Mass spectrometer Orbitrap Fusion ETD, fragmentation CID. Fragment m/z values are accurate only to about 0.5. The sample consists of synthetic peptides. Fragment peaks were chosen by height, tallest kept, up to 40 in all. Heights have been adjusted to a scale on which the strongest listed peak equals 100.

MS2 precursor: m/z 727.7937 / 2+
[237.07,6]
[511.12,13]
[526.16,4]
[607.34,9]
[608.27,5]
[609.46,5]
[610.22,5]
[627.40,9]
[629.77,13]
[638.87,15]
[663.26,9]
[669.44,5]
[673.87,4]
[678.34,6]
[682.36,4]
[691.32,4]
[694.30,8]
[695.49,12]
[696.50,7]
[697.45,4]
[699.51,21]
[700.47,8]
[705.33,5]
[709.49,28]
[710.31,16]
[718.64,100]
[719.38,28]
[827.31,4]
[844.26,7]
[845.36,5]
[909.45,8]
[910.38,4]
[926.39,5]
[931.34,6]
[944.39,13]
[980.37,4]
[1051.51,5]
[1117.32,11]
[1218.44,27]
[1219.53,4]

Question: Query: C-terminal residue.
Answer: Cysteine, symbol C.

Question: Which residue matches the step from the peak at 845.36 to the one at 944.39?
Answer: The gap amounts to 99.03; the matching residue is valine (V) at residue mass 99.07.

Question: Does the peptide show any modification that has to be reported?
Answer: Yes, report carbamidomethylation on C10 and carbamidomethylation on C13.

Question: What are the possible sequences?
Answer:
1. VHTGESPHVC[+57.0215]GDC[+57.0215] (99%)

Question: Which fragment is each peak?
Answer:
mz,ion
237.07,b2
511.12,y4
629.77,b12-H2O++
638.87,b12++
678.34,y12++
718.64,precursor-H2O++
827.31,b8-H2O
844.26,y7
845.36,b8
926.39,b9-H2O
931.34,y8
944.39,b9
1117.32,y10
1218.44,y11
1219.53,y11 isotope

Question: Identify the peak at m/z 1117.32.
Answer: The signal at m/z 1117.32 is annotated y10: the last 10 residues (GESPHVCGDC), charge 1+.